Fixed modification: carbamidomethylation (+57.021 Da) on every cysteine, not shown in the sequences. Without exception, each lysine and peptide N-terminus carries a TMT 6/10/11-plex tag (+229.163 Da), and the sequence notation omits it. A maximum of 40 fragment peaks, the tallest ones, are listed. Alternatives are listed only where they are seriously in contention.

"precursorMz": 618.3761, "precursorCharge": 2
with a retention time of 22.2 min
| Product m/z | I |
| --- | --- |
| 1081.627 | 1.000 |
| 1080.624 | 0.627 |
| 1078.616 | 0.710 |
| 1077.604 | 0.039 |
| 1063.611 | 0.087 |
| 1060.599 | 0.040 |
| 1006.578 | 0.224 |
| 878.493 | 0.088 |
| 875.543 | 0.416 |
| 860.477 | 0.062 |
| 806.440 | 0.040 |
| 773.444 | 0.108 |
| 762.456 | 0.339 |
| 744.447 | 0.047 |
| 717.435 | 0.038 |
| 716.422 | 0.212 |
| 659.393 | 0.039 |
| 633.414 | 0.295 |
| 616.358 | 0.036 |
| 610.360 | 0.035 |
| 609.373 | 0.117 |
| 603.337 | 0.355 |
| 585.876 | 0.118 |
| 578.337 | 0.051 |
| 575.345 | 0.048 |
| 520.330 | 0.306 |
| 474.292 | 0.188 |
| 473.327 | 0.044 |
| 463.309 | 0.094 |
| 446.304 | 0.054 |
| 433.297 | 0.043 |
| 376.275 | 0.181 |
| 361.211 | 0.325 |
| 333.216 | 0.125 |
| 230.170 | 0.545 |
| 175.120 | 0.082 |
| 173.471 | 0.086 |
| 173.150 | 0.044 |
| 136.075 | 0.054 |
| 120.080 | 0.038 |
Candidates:
1. MIELGSK: 0.99
Mods: only the fixed ones | Calculated mass: 1234.7361 Da | Matched intensity: 52% | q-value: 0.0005 | Observed mass: 1234.738 Da | Order taken from the database: none
Peaks accounted for: [(376.275, "y1"), (463.309, "y2"), (520.330, "y3"), (633.414, "y4"), (762.456, "y5"), (875.543, "y6"), (361.211, "b1"), (474.292, "b2"), (603.337, "b3"), (716.422, "b4"), (773.444, "b5"), (860.477, "b6"), (744.447, "y5-H2O"), (333.216, "a1"), (446.304, "a2"), (575.345, "a3"), (609.373, "precursor-H2O²⁺"), (230.170, "tag ion")]

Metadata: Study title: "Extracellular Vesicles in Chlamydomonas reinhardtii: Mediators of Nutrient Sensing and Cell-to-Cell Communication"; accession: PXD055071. Organism of origin: Chlamydomonas reinhardtii. Conditions of this sample: material: extracellular vesicles from culture medium. Protease: trypsin. Fragment spectra were generated by HCD and measured on Orbitrap Fusion.